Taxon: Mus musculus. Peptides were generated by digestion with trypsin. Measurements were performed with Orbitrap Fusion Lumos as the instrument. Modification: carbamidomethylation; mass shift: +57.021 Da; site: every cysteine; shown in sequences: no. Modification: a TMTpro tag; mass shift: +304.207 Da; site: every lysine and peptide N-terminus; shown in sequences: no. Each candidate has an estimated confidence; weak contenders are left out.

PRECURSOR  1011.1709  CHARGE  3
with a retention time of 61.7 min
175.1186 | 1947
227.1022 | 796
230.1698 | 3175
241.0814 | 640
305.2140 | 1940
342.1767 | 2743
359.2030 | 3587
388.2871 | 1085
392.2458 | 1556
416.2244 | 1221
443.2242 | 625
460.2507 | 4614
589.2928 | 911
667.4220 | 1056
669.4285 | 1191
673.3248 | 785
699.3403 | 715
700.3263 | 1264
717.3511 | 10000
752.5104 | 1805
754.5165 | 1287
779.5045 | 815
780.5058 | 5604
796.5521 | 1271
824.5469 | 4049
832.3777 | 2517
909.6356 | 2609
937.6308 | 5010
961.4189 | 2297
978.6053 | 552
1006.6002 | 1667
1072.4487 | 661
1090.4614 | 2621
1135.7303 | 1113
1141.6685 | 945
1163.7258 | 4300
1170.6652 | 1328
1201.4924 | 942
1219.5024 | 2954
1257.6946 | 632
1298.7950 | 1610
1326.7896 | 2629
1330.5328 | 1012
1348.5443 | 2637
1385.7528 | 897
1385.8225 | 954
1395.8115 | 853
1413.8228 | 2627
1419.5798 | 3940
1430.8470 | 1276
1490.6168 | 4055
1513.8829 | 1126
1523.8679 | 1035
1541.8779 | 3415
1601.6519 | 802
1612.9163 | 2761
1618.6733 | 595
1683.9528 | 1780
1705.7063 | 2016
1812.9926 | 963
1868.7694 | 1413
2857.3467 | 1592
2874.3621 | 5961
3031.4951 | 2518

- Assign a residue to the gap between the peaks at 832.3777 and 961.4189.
  The distance between the peaks is 129.0412, which fits the residue mass of glutamate (E), 129.0426.

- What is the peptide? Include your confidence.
  SKLPEYSQAAEEEEDQETPSR, high, 99%

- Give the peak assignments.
  175.12 is y1; 359.20 is y3; 460.25 is y4; 589.29 is y5; 717.35 is y6; 832.38 is y7; 961.42 is y8; 1090.46 is y9; 1219.50 is y10; 1348.54 is y11; 1419.58 is y12; 1490.62 is y13; 1618.67 is y14; 1705.71 is y15; 1868.77 is y16; 392.25 is b1; 824.55 is b2; 937.63 is b3; 1163.73 is b5; 1326.79 is b6; 1413.82 is b7; 1541.88 is b8; 1612.92 is b9; 1683.95 is b10; 1812.99 is b11; 342.18 is y3-NH3; 443.22 is y4-NH3; 699.34 is y6-H2O; 700.33 is y6-NH3; 1072.45 is y9-H2O; 1201.49 is y10-H2O; 1330.53 is y11-H2O; 1601.65 is y14-NH3; 1395.81 is b7-H2O; 1523.87 is b8-H2O; 796.55 is a2; 909.64 is a3; 1135.73 is a5; 1298.80 is a6; 1385.82 is a7; 1513.88 is a8; 3031.50 is precursor; 227.10 is PE internal; 305.21 is intact tag